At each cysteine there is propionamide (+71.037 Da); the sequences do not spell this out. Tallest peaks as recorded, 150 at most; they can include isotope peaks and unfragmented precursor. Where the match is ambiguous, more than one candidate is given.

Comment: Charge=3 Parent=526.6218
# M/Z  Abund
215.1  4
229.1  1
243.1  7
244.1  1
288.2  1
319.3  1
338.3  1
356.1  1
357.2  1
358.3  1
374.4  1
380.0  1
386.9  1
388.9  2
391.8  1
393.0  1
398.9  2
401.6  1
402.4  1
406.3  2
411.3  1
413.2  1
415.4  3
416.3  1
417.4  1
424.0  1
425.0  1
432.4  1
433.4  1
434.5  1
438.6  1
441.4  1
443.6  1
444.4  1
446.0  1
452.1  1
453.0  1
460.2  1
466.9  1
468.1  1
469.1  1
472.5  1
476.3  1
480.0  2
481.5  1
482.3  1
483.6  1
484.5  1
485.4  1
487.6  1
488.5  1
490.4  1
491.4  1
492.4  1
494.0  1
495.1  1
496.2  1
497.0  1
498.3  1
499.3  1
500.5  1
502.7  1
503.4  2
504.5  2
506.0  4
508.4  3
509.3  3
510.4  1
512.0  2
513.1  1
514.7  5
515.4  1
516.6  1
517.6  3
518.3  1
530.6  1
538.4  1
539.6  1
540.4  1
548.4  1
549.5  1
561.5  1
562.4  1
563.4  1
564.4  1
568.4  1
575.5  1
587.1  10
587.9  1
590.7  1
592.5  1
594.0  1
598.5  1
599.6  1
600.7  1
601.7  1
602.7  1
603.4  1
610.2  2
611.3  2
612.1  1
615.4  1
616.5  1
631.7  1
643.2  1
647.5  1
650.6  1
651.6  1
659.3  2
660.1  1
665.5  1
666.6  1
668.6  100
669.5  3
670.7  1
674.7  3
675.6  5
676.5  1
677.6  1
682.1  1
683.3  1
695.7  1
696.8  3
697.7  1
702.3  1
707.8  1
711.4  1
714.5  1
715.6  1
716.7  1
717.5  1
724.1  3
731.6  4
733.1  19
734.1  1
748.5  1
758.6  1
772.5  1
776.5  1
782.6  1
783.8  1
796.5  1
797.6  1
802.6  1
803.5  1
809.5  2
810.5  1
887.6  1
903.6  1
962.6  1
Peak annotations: none made
First choice: unidentified
Measured neutral mass: 1576.844 Da

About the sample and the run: Recorded for this sample: run type: fraction series; organism: Methanosaeta and Candidatus Velamenicoccus archaeovorus (enrichment culture); material: cells; medium: methanogenic medium with limonene as carbon source; extract: 10 000 S pellet (10kS cells); fraction: gel slice 02. Cleaved with trypsin. The spectra come from LTQ Orbitrap Velos, and fragmentation was by CID. Fragment masses are of low resolution, good to about 0.5 m/z.